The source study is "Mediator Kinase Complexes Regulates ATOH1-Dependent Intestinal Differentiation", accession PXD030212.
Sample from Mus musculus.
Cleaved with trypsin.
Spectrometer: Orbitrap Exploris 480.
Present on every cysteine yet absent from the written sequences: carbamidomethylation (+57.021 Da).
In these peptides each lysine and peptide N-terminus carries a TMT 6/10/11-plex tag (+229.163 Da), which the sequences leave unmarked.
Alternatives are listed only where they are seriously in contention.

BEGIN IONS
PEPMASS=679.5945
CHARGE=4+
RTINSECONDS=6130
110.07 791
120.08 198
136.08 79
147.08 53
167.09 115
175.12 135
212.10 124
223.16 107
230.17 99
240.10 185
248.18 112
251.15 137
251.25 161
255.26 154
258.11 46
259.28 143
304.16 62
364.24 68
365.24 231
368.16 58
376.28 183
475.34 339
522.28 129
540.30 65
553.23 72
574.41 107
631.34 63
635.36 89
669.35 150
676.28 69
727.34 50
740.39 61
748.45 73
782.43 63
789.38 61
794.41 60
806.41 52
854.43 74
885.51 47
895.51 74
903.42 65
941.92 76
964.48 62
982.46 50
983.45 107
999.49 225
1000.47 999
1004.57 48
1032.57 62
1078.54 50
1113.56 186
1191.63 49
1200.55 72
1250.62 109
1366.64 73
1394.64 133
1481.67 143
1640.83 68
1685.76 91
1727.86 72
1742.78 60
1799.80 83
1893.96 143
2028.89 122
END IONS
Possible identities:
1. EQQNAFYEILHLPNLNEEQ[Deamidated]R: good
Modifications: deamidation on Q19 | Precursor mass error: -0.5 ppm | Bonds covered: 8 of 19 | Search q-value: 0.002 | From protein: Immunoglobulin G-binding protein A (spa, P38507) | Position in protein: 219-238 | Species: Staphylococcus aureus | Measured neutral mass: 2714.349 Da | Order not fixed by the main ion series: E1-L10, N16-E18
Peak assignments:
y1 +R: 175.12
y2 +Q[Deamidated]: 304.16
y5 +NEE: 676.28
y6 +L: 789.38
y7 +N: 903.42
y8 +P: 1000.47
y9 +L: 1113.56
y10 +H: 1250.62
y8-H2O: 982.46
y8-NH3: 983.45
y13-H2O++: 794.41
internal ILH: 364.24
immonium H: 110.07
immonium F: 120.08
immonium Y: 136.08
tag ion: 230.17